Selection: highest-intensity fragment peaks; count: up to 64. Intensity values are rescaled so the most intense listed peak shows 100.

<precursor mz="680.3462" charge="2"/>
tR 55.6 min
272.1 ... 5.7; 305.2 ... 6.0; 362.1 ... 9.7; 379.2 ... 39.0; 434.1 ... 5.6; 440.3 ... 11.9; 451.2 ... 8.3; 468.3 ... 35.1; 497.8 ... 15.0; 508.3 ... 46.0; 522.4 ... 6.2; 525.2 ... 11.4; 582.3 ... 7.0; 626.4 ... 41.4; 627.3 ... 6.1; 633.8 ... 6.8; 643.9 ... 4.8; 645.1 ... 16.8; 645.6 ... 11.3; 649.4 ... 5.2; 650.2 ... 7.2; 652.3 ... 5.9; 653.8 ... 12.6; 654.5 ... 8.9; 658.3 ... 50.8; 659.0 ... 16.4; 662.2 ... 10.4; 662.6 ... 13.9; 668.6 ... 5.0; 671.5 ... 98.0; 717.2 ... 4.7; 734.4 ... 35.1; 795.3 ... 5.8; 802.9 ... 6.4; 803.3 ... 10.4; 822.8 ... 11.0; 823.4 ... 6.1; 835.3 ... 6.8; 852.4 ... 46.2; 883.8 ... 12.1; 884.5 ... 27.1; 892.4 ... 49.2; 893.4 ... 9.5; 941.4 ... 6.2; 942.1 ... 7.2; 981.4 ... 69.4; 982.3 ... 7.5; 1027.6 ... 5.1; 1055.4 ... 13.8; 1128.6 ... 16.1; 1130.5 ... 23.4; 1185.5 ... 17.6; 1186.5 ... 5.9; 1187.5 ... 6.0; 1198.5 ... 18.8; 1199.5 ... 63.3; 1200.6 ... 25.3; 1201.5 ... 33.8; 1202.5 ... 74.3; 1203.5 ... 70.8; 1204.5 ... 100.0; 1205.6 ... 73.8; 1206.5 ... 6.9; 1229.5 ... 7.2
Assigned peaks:
671.5 → precursor-H2O²⁺
981.4 → b6
892.4 → y8
852.4 → b5
508.3 → y4
626.4 → b3
379.2 → y3
734.4 → y6
468.3 → b1
1185.5 → b8
1128.6 → b7
440.3 → a1
525.2 → b2
893.4 → y8 isotope
982.3 → b6 isotope
627.3 → b3 isotope
1186.5 → b8 isotope
Shortlist:
1) [TMTpro]-YGTPEEFGR [confident, 99%]
PTMs: a TMTpro tag on the N-terminus | Error: -0.9 ppm | Explained intensity: 39% | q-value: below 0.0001 | Neutral mass: 1358.678 Da

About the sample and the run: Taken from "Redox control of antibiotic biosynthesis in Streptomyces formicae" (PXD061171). The analysed material came from Streptomyces formicae. Sample conditions: material: whole-cell biomass; medium: SFM agar; time: 5 days growth. Proteins were cut into peptides with trypsin. For these measurements the instrument was Orbitrap Eclipse and fragmentation was done by CID. Low-resolution MS/MS; allow 0.5 m/z on fragment masses.